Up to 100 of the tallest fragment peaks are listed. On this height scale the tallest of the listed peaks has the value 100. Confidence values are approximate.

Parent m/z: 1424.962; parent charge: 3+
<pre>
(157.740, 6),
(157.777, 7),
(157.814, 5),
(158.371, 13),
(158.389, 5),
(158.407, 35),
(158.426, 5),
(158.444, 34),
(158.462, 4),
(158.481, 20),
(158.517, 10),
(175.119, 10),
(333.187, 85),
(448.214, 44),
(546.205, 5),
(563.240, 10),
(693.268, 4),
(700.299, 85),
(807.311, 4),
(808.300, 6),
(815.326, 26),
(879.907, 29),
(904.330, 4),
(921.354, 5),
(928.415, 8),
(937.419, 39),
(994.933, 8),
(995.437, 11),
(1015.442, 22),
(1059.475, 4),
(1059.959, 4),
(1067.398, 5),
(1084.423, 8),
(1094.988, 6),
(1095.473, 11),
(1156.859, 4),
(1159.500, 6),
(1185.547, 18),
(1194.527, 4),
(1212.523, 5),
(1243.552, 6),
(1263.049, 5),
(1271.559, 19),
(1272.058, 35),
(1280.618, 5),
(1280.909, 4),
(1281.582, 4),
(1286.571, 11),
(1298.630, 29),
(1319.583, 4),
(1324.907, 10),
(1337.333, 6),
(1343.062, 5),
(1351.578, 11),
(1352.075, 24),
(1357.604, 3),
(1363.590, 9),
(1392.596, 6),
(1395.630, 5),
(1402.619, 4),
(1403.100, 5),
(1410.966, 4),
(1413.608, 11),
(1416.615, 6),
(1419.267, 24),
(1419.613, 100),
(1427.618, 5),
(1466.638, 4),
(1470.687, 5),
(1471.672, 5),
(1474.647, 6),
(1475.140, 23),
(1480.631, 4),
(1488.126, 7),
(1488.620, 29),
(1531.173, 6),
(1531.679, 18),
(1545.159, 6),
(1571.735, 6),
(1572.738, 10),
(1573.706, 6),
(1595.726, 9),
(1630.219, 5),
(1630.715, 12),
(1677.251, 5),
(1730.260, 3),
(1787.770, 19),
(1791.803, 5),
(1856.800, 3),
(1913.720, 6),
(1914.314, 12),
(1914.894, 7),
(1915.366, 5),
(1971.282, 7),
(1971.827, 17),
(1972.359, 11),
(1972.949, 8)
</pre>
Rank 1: VSDDEFNNYKLVFC[Carbamidomethyl]PQQAEDDKC[Carbamidomethyl]GDIGISIDHDDGTR (prob. 99%)
PTMs: carbamidomethylation on C14 and carbamidomethylation on C23; Monoisotopic mass: 4271.8648 Da; Bond coverage: 24 of 36; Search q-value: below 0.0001; Precursor neutral mass: 4271.864 Da; Stretches of unproven order: V1-E5, V12-F13, P15-E19, G24-D25, G27-I28, G35-T36
Peak identities:
175.119  y1
333.187  y3
448.214  y4
563.240  y5
700.299  y6
815.326  y7
928.415  y8
1015.442  y9
1185.547  y11
1298.630  y12
1470.687  y14
1630.715  y15
879.907  y16^2+
937.419  y17^2+
994.933  y18^2+
1271.559  y23^2+
1351.578  y24^2+
1474.647  y26^2+
1531.173  y27^2+
546.205  b5
693.268  b6
807.311  b7
921.354  b8
1084.423  b9
1212.523  b10
1571.735  b13
1488.126  b25^2+
1280.618  y12-18
1395.630  y13-18
1856.800  y17-17
1971.827  y18-17
1263.049  y23-17^2+
1343.062  y24-17^2+
904.330  b8-17
1067.398  b9-17
1419.267  parent-17^3+
995.437  y18^2+ isotope
1272.058  y23^2+ isotope
1352.075  y24^2+ isotope
1419.613  parent-17^3+ isotope
1531.679  y27^2+ isotope
1572.738  b13 isotope

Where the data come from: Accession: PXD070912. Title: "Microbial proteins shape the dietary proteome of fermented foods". Bead-beating lysis in 5% SDS, S-Trap digestion with trypsin, 1 µg peptides on 75 cm PepMap C18 nanoLC, 140 min gradient, Orbitrap Exploris 480 DDA top-15. Sample details: material: tempeh; extract: SDS lysate, S-Trap tryptic peptides. The digesting enzyme was trypsin. Spectra were acquired by HCD fragmentation; the instrument was Orbitrap Exploris 480.